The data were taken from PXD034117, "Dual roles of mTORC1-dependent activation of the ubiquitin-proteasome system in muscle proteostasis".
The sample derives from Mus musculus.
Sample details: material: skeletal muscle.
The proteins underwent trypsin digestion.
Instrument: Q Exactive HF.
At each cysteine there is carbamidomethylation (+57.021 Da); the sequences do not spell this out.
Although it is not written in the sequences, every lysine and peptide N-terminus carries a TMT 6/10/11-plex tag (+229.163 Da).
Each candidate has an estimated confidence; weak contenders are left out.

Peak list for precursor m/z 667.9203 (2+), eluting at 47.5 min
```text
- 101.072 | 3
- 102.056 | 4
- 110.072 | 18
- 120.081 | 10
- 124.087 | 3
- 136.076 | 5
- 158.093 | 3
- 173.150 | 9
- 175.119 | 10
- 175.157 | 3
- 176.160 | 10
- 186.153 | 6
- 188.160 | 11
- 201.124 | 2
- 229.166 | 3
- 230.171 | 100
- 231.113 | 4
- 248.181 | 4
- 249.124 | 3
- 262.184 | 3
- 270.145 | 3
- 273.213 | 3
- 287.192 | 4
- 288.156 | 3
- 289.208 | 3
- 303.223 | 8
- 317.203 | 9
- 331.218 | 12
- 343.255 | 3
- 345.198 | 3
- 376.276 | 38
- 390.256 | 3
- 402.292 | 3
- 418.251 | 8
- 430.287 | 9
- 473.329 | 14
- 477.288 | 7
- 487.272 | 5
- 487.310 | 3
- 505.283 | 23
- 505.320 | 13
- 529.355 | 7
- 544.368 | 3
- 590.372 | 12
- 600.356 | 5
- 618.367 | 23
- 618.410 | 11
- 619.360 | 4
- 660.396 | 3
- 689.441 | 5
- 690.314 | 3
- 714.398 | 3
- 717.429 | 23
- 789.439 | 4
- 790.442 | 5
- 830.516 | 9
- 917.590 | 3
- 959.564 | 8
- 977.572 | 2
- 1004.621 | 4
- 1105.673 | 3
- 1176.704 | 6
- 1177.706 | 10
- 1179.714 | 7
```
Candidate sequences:
1) TSSLVLEK (confidence 99%)
Elemental formula: C54[13C]8H109N11[15N]2O18; Precursor mass error: +2.8 ppm; Bonds covered: 7 of 7; From protein: Testis-expressed protein 2 (Tex2, Q6ZPJ0); Location: 395-402; Precursor neutral mass: 1333.826 Da; Stretches of unproven order: none
Ions assigned: 376.28 y1, 505.32 y2, 618.41 y3, 917.59 y6, 1004.62 y7, 331.22 b1, 418.25 b2, 505.28 b3, 618.37 b4, 717.43 b5, 830.52 b6, 959.56 b7, 487.31 y2-H2O, 487.27 b3-H2O, 600.36 b4-H2O, 303.22 a1, 390.26 a2, 477.29 a3, 590.37 a4, 689.44 a5, 270.15 SSL-H2O internal, 288.16 SSL internal, 102.06 imm. E, 230.17 intact tag
Likely also present: SLVMEAPK/2 at m/z 666.91, with 430.29 b2, 473.33 y2, 529.36 b3, 544.37 y3, 660.40 b4, 789.44 b5